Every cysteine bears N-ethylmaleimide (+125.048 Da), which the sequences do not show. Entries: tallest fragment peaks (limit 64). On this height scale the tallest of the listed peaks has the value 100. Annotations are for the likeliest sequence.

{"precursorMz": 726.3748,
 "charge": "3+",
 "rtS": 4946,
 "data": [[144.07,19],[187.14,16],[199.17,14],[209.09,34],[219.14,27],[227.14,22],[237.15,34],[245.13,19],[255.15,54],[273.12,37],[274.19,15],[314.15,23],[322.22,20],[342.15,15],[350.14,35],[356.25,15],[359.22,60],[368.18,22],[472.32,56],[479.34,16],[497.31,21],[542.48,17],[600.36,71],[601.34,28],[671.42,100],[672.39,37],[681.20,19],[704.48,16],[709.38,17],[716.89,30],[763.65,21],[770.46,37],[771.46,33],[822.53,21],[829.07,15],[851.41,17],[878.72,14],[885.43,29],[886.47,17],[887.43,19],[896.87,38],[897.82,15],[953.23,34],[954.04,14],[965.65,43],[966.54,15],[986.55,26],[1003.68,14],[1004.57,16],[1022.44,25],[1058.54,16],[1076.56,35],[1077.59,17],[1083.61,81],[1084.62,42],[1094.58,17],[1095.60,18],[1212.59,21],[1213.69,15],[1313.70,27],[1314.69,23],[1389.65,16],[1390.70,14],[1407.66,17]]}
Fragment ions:
671.42 y6+
1083.61 y10+
600.36 y5+
359.22 y3+
472.32 y4+
255.15 b2-H2O+
965.65 b8+
1084.62 y10+ isotope
896.87 y16++
273.12 b2+
672.39 y6+ isotope
770.46 y7+
1076.56 b9-H2O+
237.15 y4++
953.23 y17++
885.43 y8+
601.34 y5+ isotope
1313.70 y12+
986.55 y9+
1314.69 y12+ isotope
368.18 b3-H2O+
1212.59 y11+
497.31 b4-H2O+
887.43 y16-H2O++
144.07 a1+
245.13 a2+ or y2-NH3+
1094.58 b9+
542.48 y10++
886.47 y8+ isotope
1407.66 b12+
1077.59 b9-H2O+ isotope
709.38 b6-H2O+
704.48 b12++
1389.65 b12-H2O+
966.54 b8+ isotope
1213.69 y11+ isotope
342.15 y3-NH3+
1390.70 b12-H2O+ isotope
1003.68 y18++
Proposed sequence: (+42.01)-ETIELVHTEPTDVAQLPSR - 45%

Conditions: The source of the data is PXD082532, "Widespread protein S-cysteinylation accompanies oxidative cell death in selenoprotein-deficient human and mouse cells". The study covers Homo sapiens and Mus musculus. The sample: extract: in-gel tryptic digest. Proteins were digested with trypsin. Instrument used: Orbitrap Fusion Lumos. Fragmentation used: HCD. Low-resolution MS/MS; allow 0.5 m/z on fragment masses.